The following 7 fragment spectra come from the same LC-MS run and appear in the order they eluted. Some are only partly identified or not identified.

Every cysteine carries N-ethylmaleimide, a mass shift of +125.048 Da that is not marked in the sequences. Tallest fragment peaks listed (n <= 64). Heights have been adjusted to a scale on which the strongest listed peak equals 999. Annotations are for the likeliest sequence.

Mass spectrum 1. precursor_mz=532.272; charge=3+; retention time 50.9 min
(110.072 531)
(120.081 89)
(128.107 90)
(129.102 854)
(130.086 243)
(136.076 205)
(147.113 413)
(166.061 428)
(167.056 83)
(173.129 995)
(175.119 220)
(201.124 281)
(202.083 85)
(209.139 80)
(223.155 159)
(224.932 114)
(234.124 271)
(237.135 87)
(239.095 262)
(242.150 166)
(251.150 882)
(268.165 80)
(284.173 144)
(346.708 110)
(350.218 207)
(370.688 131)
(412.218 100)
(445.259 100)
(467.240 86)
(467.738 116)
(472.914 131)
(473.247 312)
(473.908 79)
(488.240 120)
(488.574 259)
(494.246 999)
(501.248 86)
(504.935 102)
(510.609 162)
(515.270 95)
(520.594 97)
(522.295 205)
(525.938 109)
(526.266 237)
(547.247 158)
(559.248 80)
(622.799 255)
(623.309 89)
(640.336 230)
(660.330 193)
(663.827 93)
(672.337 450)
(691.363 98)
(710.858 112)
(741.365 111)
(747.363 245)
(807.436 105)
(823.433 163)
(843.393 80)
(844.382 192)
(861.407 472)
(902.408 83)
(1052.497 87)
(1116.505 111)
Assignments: 147.113 = y(1)+ | 284.173 = y(2)+ | 902.408 = y(7)+ | 1116.505 = y(9)+ | 622.799 = y(10)++ | 672.337 = y(11)++ | 494.246 = y(12)+++ | 251.150 = b(2)+ | 350.218 = b(3)+ | 346.708 = b(6)++ | 807.436 = b(7)+ | 129.102 = y(1)-H2O+ | 130.086 = y(1)-NH3+ | 1052.497 = y(9)-CH4SO+ | 640.336 = y(11)-CH4SO++ | 663.827 = y(11)-NH3++ | 223.155 = a(2)+ | 510.609 = p-CH4SO+++ | 525.938 = p-H2O+++ | 526.266 = p-NH3+++ | 110.072 = Imm-H
Candidate: IHVKVDDNEM[Oxidation]LHK picked at isotope +1, confident
Theoretical neutral mass: 1592.7981 Da
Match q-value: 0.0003
Species: Drosophila melanogaster

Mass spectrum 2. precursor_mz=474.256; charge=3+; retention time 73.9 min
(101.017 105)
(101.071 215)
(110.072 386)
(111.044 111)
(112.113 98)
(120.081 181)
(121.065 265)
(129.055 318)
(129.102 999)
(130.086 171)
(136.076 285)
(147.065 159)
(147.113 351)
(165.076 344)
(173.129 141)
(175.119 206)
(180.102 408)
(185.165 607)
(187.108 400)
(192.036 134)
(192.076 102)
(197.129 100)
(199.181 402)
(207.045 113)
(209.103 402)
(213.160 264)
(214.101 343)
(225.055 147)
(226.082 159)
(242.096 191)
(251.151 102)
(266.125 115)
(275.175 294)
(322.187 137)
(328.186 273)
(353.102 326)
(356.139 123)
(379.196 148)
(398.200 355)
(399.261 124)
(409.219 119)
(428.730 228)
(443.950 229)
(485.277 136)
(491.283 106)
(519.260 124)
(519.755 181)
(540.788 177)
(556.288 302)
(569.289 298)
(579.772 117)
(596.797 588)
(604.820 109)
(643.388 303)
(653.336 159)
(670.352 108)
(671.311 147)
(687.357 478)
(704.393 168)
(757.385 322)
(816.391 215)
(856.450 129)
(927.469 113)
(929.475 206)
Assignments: 175.119 = y(1)+ | 409.219 = y(3)+ | 556.288 = y(4)+ | 671.311 = y(5)+ | 927.469 = y(7)+ | 596.797 = y(9)++ | 398.200 = y(9)+++ | 653.336 = y(10)++ | 519.260 = y(8)-H2O++ | 519.755 = y(8)-NH3++ | 199.181 = a(2)+ | 101.071 = Imm-Q | 110.072 = Imm-H | 120.081 = Imm-F
Candidate: LIHQQKDFFSR picked at isotope +2, fairly confident
Theoretical neutral mass: 1417.7466 Da
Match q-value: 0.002
Species: Drosophila melanogaster

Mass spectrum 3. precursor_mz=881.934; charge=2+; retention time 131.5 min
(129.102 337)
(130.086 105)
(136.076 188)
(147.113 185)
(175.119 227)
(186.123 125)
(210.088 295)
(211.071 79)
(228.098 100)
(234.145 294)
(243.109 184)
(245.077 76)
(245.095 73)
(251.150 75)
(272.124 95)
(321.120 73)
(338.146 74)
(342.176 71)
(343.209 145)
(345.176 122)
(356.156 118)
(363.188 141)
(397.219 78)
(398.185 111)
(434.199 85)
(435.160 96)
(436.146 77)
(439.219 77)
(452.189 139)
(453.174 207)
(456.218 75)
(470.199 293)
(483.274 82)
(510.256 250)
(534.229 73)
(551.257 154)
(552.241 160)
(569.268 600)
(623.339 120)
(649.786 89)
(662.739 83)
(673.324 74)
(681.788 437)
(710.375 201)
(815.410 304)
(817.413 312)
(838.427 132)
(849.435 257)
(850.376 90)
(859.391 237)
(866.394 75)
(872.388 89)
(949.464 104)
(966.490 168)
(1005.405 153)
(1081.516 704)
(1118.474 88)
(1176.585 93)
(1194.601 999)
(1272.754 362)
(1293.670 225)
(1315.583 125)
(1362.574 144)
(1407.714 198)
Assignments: -
Candidate: not identified

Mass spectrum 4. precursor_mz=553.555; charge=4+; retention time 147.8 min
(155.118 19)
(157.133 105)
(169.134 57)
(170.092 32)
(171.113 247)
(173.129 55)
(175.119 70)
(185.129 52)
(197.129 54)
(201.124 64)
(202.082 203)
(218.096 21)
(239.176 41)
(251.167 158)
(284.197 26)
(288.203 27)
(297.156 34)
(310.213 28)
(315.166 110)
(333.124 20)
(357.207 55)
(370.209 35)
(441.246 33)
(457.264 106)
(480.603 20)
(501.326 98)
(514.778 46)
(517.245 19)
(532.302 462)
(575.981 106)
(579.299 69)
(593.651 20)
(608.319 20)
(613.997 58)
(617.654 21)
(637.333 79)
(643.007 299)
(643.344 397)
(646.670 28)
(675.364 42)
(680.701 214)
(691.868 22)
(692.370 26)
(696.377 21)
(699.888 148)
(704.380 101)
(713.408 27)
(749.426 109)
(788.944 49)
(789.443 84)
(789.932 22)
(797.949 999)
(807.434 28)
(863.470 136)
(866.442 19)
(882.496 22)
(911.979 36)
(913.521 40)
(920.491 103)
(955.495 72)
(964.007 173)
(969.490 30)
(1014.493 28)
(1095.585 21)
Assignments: 175.119 = y(1)+ | 501.326 = y(4)+ | 251.167 = y(4)++ | 713.408 = y(6)+ | 357.207 = y(6)++ | 913.521 = y(8)+ | 457.264 = y(8)++ | 514.778 = y(9)++ | 579.299 = y(10)++ | 643.344 = y(11)++ | 699.888 = y(12)++ | 749.426 = y(13)++ | 797.949 = y(14)++ | 532.302 = y(14)+++ | 863.470 = y(15)++ | 575.981 = y(15)+++ | 920.491 = y(16)++ | 613.997 = y(16)+++ | 964.007 = y(17)++ | 643.007 = y(17)+++ | 680.701 = y(18)+++ | 704.380 = y(19)+++ | 171.113 = b(2)+ | 284.197 = b(3)+ | 696.377 = y(6)-NH3+ | 788.944 = y(14)-H2O++ | 789.443 = y(14)-NH3++ | 911.979 = y(16)-NH3++ | 955.495 = y(17)-NH3++ | 157.133 = int AL-CO | 169.134 = int PV-CO | 173.129 = int LS-CO | 185.129 = int AL | 197.129 = int PV | 201.124 = int LS | 202.082 = int SN | 297.156 = int LSN-H2O | 310.213 = int PVI | 315.166 = int LSN | 333.124 = int SNM
Candidate: VALSNMPVIKEDSLPDGLRR picked at isotope +1, confident
Theoretical neutral mass: 2209.1889 Da
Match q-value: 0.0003

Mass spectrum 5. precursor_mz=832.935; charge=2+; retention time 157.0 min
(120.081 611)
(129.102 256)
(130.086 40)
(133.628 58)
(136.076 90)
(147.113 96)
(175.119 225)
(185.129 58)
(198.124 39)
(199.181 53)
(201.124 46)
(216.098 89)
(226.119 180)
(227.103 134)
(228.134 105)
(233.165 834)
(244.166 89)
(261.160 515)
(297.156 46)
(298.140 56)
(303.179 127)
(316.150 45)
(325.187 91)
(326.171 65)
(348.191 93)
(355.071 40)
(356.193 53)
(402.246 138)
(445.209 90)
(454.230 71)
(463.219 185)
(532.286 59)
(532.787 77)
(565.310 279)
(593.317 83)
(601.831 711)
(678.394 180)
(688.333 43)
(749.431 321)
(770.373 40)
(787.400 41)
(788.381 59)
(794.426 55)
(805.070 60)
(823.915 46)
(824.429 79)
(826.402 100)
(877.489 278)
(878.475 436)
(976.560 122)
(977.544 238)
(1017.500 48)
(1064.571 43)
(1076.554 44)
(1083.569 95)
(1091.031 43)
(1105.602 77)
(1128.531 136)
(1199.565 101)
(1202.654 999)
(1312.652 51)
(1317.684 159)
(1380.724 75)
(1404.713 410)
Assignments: 175.119 = y(1)+ | 303.179 = y(2)+ | 402.246 = y(3)+ | 565.310 = y(4)+ | 678.394 = y(5)+ | 749.431 = y(6)+ | 878.475 = y(7)+ | 977.544 = y(8)+ | 1105.602 = y(9)+ | 1202.654 = y(10)+ | 601.831 = y(10)++ | 1317.684 = y(11)+ | 1404.713 = y(12)+ | 261.160 = b(2)+ | 348.191 = b(3)+ | 463.219 = b(4)+ | 688.333 = b(6)+ | 787.400 = b(7)+ | 593.317 = y(10)-NH3++ | 445.209 = b(4)-H2O+ | 770.373 = b(7)-NH3+ | 233.165 = a(2)+ | 824.429 = p-NH3++ | 185.129 = int AL | 198.124 = int PQ-CO | 201.124 = int LS | 226.119 = int PQ | 228.134 = int QV | 298.140 = int LSD-H2O | 316.150 = int LSD | 325.187 = int PQV | 454.230 = int PQVQ[Deamidated] | 120.081 = Imm-F | 136.076 = Imm-Y
Candidate: FLSDPQVQ[Deamidated]ALYVQR, fairly confident
Theoretical neutral mass: 1663.8570 Da
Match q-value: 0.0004
Species: Drosophila melanogaster

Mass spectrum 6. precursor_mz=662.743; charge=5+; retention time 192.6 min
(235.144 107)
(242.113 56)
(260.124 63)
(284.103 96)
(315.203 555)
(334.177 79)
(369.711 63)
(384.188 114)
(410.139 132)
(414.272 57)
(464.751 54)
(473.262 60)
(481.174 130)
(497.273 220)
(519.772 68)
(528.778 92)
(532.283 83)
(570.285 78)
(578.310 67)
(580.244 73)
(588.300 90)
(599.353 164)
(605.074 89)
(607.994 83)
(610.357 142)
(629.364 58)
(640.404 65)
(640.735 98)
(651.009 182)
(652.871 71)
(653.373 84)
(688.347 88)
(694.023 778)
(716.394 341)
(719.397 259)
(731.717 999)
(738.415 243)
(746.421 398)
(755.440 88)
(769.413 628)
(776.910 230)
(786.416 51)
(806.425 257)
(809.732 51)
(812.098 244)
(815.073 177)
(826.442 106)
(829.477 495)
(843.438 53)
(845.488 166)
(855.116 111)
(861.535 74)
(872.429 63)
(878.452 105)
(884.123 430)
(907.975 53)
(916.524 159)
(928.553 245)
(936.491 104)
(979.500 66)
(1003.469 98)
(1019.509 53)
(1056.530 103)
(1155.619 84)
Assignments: 607.994 = y(14)+++ | 651.009 = y(15)+++ | 694.023 = y(16)+++ | 731.717 = y(17)+++ | 769.413 = y(18)+++ | 812.098 = y(19)+++ | 855.116 = y(20)+++ | 884.123 = y(21)+++ | 979.500 = y(24)+++ | 260.124 = b(3)+ | 588.300 = b(6)+ | 1003.469 = b(10)+ | 242.113 = b(3)-H2O+ | 570.285 = b(6)-H2O+
Candidate: TSALNTASEQLIEEQERLQELSHEIQRR picked at isotope +1, fairly confident
Theoretical neutral mass: 3307.6757 Da
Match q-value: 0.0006
Species: Drosophila melanogaster

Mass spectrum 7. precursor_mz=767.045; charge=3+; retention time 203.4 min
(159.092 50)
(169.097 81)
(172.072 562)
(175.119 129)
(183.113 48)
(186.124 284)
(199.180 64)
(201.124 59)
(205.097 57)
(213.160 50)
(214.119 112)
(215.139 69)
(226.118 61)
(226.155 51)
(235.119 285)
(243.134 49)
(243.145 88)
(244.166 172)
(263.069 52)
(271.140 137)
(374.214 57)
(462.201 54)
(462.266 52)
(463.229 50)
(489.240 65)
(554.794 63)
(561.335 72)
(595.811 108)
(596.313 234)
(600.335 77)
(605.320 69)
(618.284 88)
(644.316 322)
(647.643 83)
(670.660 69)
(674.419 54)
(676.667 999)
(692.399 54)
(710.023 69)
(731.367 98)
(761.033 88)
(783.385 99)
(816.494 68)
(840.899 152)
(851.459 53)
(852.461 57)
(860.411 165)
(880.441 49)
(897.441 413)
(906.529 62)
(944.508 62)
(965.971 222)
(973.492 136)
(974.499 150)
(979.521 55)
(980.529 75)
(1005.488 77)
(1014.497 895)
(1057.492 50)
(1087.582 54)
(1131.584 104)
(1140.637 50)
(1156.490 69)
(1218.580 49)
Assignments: 462.201 = y(3)+ | 1218.580 = y(9)+ | 783.385 = y(12)++ | 840.899 = y(13)++ | 897.441 = y(14)++ | 965.971 = y(15)++ | 1014.497 = y(16)++ | 676.667 = y(16)+++ | 172.072 = b(2)+ | 271.140 = b(3)+ | 1005.488 = y(16)-H2O++ | 243.145 = a(3)+ | 761.033 = p-NH3+++ | 463.229 = int PHLD
Candidate: GNVPHLDSLFQTIREECSK picked at isotope +1, fairly confident
Theoretical neutral mass: 2297.1110 Da
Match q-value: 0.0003

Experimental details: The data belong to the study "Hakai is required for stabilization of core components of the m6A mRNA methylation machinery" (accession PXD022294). The sample originates from Drosophila melanogaster. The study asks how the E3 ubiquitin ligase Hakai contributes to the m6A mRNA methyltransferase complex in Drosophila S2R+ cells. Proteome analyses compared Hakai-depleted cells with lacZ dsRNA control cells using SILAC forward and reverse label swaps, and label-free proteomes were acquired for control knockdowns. Experimental condition: strain: S2R+; material: cells; genotype: control knockdown (lacZ dsRNA). enzyme=trypsin. Note that the data were acquired on Q Exactive Plus with HCD fragmentation.